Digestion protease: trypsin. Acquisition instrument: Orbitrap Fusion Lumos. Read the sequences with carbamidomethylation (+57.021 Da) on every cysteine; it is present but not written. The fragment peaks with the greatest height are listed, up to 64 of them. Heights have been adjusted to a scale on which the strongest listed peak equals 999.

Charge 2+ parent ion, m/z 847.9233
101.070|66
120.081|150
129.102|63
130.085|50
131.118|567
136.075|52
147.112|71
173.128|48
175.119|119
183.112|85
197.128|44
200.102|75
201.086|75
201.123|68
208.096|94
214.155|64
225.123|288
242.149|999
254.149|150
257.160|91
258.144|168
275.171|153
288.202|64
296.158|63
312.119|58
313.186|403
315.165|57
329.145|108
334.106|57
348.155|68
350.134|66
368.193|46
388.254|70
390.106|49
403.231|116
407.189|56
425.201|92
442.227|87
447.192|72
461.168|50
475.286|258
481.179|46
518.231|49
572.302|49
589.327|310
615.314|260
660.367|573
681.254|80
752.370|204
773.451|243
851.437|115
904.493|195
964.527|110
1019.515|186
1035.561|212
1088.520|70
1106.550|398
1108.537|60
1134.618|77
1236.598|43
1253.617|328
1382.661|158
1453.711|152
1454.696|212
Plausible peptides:
1. LQAEFSDMIANSLQK: 99%
Modified residues: none
Elemental formula: C73H119N19O25S
Monoisotopic mass: 1693.8345 Da
Backbone bonds with an ion: 13 of 14
Fragment annotation: 242.149 -> b(2), 660.367 -> y(6), 313.186 -> b(3), 1106.550 -> y(10), 1253.617 -> y(11), 589.327 -> y(5), 225.123 -> b(2)-NH3, 475.286 -> y(4), 773.451 -> y(7), 904.493 -> y(8), 1019.515 -> y(9), 258.144 -> y(2)-NH3, 1382.661 -> y(12), 275.171 -> y(2), 1453.711 -> y(13), 120.081 -> Imm-F, 329.145 -> int. QAE, 425.201 -> b(4)-NH3, 257.160 -> y(2)-H2O, 442.227 -> b(4), 183.112 -> int. SL-H2O, 200.102 -> int. QA, 201.086 -> int. AE, 447.192 -> int. SDMI, 147.112 -> y(1), 388.254 -> y(3), 348.155 -> int. AEF, 201.123 -> int. SL, 350.134 -> int. FSD, 101.070 -> Imm-Q, 214.155 -> a(2), 296.158 -> b(3)-NH3, 129.102 -> y(1)-H2O, 334.106 -> int. SDM, 315.165 -> int. NSL, 130.085 -> y(1)-NH3, 572.302 -> y(5)-NH3, 173.128 -> int. SL-CO, 1236.598 -> y(11)-NH3